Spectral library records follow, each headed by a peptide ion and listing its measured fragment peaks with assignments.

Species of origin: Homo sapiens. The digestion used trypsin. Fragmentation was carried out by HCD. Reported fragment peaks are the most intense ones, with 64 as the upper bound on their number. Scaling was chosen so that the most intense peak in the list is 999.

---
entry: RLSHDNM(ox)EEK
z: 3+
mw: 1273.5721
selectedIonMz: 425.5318
mz: [101.071, 102.056, 110.072, 112.051, 112.088, 115.087, 128.071, 129.103, 129.114, 130.087, 136.062, 138.055, 139.087, 143.081, 147.113, 152.057, 157.061, 158.092, 159.077, 175.072, 175.119, 183.113, 201.124, 203.067, 214.797, 217.083, 232.141, 233.649, 240.136, 247.646, 258.146, 262.152, 269.166, 276.159, 303.178, 305.160, 311.875, 330.868, 331.811, 348.183, 348.879, 349.818, 357.225, 362.184, 377.180, 382.210, 401.847, 403.697, 404.199, 432.223, 434.239, 435.699, 442.867, 443.808, 448.215, 468.219, 494.284, 500.221, 501.267, 533.733, 609.314, 622.276, 633.277, 647.373]
RelativeIntensity: [99, 313, 643, 164, 281, 125, 180, 999, 109, 535, 107, 109, 138, 84, 633, 111, 100, 116, 114, 203, 665, 129, 186, 129, 88, 91, 96, 311, 88, 155, 144, 177, 81, 110, 156, 229, 106, 207, 102, 81, 219, 82, 167, 338, 84, 95, 83, 141, 597, 107, 78, 185, 133, 94, 120, 89, 102, 95, 86, 92, 109, 230, 91, 172]
annotation: [null, "imm E", "imm H", null, "imm R-NH3", null, null, "y1-H2O", "a1", "y1-NH3", null, null, null, null, "y1", null, null, null, null, null, null, null, null, null, null, null, null, null, null, "b4++", "y2-H2O", null, null, "y2", null, "b5++", null, null, null, null, null, null, "b3", "b6++", null, null, null, null, "parent-CH4SO+++", null, null, "b7++", null, null, null, null, "b4", "b8++", null, null, "b5", null, null, null]
Assignment confidence: confident, 99%

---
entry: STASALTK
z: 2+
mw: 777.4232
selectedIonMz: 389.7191
mz: [56.050, 60.045, 69.071, 70.066, 72.082, 74.061, 84.045, 84.082, 86.097, 87.056, 88.040, 98.061, 101.072, 101.108, 102.056, 110.072, 112.087, 113.071, 115.087, 116.071, 120.081, 120.577, 127.087, 129.066, 129.103, 130.087, 136.062, 136.076, 141.066, 143.082, 145.098, 147.113, 155.082, 158.093, 159.077, 161.093, 171.077, 173.093, 175.120, 185.093, 187.144, 189.088, 195.076, 197.129, 201.124, 212.104, 215.139, 230.113, 230.151, 242.114, 248.161, 258.145, 274.188, 312.177, 315.204, 345.224, 361.245, 380.716, 423.200, 426.235, 432.284, 444.246, 519.315, 590.353]
RelativeIntensity: [103, 415, 61, 523, 442, 332, 555, 681, 965, 77, 92, 231, 182, 64, 220, 342, 128, 59, 87, 999, 248, 77, 109, 62, 792, 419, 64, 68, 61, 782, 143, 793, 164, 67, 140, 893, 460, 138, 596, 71, 92, 550, 60, 65, 98, 219, 166, 118, 116, 168, 539, 123, 68, 73, 89, 75, 151, 93, 64, 66, 124, 67, 405, 666]
annotation: [null, "a1", null, null, null, "imm T", null, "imm K-NH3", "imm L/I", null, null, null, null, "imm K", null, null, null, null, null, null, null, null, null, null, "y1-H2O", "y1-NH3", null, null, null, null, null, "y1", null, null, null, "a2", "b2-H2O", null, null, null, null, "b2", null, null, null, "internal-ASA-H2O", null, "internal-ASA", "y2-H2O", "b3-H2O", "y2", null, null, null, null, null, "y3", "parent-H2O++", null, null, "y4", null, "y5", "y6"]
Assignment confidence: confident, 99%